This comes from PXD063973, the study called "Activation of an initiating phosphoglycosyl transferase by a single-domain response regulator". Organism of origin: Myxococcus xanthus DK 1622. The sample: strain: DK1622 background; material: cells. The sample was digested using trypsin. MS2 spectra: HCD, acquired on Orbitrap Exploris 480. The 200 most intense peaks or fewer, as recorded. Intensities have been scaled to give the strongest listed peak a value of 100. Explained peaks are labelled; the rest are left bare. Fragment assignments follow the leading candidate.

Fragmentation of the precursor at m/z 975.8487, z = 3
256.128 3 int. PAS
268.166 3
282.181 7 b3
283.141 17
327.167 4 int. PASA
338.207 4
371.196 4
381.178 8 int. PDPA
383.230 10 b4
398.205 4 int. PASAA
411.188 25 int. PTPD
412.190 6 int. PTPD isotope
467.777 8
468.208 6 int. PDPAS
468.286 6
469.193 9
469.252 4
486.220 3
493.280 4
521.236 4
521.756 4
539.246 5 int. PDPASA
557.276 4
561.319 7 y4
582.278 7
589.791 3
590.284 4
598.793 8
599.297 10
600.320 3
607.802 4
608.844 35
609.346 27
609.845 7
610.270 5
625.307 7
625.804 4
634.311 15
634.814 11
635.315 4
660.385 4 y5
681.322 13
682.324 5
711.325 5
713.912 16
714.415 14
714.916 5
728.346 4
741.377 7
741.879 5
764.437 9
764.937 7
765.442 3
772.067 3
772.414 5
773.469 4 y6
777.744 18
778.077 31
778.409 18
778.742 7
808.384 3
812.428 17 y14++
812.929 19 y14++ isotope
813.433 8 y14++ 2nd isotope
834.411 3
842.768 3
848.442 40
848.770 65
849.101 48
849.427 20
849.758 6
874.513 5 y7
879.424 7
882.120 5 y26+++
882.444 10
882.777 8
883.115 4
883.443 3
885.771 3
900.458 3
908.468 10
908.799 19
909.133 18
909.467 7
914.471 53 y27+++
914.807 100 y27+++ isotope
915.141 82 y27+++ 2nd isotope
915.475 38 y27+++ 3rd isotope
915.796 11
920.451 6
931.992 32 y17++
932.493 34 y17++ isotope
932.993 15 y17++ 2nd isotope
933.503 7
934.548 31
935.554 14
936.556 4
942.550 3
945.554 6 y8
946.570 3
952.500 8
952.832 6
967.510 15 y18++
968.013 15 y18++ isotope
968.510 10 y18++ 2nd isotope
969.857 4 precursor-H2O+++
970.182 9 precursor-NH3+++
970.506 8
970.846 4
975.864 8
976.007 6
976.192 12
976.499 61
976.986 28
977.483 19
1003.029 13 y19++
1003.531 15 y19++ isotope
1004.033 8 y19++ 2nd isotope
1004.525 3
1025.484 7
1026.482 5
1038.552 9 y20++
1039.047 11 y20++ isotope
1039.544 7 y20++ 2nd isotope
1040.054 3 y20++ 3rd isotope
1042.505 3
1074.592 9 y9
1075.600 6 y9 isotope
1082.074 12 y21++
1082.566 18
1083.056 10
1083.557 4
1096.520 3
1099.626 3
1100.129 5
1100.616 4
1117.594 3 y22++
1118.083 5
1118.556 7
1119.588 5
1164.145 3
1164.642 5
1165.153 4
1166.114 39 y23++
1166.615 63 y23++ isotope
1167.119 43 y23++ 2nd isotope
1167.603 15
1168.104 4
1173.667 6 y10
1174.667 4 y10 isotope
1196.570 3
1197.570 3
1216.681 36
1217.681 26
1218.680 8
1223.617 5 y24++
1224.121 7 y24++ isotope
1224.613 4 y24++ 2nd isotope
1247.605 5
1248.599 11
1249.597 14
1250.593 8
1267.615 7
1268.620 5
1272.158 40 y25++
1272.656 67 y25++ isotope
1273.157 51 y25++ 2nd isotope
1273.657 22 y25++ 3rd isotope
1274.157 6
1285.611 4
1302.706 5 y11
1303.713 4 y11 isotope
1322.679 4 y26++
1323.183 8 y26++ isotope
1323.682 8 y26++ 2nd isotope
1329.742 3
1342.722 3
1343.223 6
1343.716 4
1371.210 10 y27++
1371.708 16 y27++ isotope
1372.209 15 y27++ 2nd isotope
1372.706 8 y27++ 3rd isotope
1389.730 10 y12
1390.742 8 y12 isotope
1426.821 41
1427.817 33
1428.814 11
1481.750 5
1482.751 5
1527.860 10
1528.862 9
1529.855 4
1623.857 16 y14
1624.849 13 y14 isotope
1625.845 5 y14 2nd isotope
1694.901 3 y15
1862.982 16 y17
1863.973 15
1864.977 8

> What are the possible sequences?
ALPTPDPASAAAPAAPHSEVEATLVSLWR (probable, 90%)
Apparently also in the isolation window: QLEDLESNLATALTPLPGQPGAAGILAHK (3+), giving b3 = 371.20 | b4 = 486.22 | b6 = 728.35 | y10 = 934.55 | b9 = 1042.51 | y13 = 1216.68 | y15 = 1426.82 | y16 = 1527.86 | b18 = 1863.97